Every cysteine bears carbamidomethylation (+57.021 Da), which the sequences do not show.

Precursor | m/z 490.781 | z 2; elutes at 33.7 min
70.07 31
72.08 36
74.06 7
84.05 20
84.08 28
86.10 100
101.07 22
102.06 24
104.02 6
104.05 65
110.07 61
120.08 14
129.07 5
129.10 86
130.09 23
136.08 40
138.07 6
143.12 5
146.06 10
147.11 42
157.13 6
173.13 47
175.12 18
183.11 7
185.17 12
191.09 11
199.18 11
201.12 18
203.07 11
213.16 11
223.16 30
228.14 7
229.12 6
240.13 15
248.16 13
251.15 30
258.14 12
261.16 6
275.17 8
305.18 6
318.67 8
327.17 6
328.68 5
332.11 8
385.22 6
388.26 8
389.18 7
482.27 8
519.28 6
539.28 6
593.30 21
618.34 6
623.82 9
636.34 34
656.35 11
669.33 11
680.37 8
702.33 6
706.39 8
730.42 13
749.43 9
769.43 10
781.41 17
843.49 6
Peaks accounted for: y1 +K = 147.11 | y2 +Q = 275.17 | y3 +L = 388.26 | y6 +NLD = 730.42 | y7 +L = 843.49 | b2 +HL = 251.15 | b5 +NLD = 593.30 | b6 +L = 706.39 | y1-H2O = 129.10 | y1-NH3 = 130.09 | y2-NH3 = 258.14 | a2 = 223.16 | prec-NH3++ = 482.27 | immonium Q-NH3 = 84.05 | immonium K-NH3 = 84.08 | immonium L/I = 86.10 | immonium Q = 101.07 | immonium H = 110.07
Best match: HLNLDLQK
Confidence: very high, 99%
Modified residues: none
Calculated monoisotopic mass: 979.5451 Da
Source protein: Large ribosomal subunit protein uL6 alpha-beta domain-containing protein (Esi_0010_0136, D8LC26)
Residues: 40-47
Protein's organism: Ectocarpus siliculosus

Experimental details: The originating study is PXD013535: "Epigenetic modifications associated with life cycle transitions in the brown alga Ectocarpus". Source species: Ectocarpus siliculosus. Sample conditions: strain: Ec32; material: histones from isolated nuclei; extract: acid-extracted histones, SDS-PAGE gel band, protease digest. Digest: trypsin. The peptide ions were fragmented by HCD; the mass spectrometer was Q Exactive HF-X.